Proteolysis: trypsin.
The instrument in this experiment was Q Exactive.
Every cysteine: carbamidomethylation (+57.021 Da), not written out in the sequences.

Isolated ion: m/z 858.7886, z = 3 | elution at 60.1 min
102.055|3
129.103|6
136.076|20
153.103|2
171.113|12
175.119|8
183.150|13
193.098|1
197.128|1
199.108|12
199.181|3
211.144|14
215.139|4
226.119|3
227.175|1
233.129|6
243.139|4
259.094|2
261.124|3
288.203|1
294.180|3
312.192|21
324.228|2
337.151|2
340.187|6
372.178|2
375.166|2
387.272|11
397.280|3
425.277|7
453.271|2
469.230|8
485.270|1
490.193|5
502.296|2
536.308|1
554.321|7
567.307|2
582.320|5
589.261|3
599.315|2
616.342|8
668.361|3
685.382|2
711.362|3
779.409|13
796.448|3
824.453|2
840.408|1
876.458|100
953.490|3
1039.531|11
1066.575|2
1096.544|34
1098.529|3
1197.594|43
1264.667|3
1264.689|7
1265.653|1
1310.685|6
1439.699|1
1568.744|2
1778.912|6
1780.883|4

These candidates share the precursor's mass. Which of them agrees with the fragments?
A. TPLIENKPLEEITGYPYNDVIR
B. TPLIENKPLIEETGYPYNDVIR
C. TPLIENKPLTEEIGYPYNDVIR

(A)

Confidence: 99%
Annotated peaks:
y(1) +R 175.119
y(2) +I 288.203
y(3) +V 387.272
y(4) +D 502.296
y(5) +N 616.342
y(6) +Y 779.409
y(7) +P 876.458
y(8) +Y 1039.531
y(9) +G 1096.544
y(10) +T 1197.594
y(11) +I 1310.685
y(12) +E 1439.699
y(13) +E 1568.744
y(15) +PL 1778.912
b(2) +TP 199.108
b(3) +L 312.192
b(4) +I 425.277
b(5) +E 554.321
b(6) +N 668.361
b(7) +K 796.448
b(11) 1264.689
y(4)-NH3 485.270
y(4)-NH3^2 243.139
y(5)-NH3 599.315
y(12)-H2O^2 711.362
b(3)-H2O 294.180
b(5)-H2O 536.308
a(2) 171.113
a(4) 397.280
internal PL-CO 183.150
internal IT-H2O 197.128
internal LI-CO 199.181
internal PL 211.144
internal IT 215.139
internal LI 227.175
internal YP-CO 233.129
internal EE 259.094
internal YP 261.124
internal PLI 324.228
internal PLE 340.187
internal LEE 372.178
internal PYN 375.166
internal PLIE 453.271
internal PLEE 469.230
internal PYND 490.193
internal PYNDV 589.261
imm(E) 102.055
imm(Y) 136.076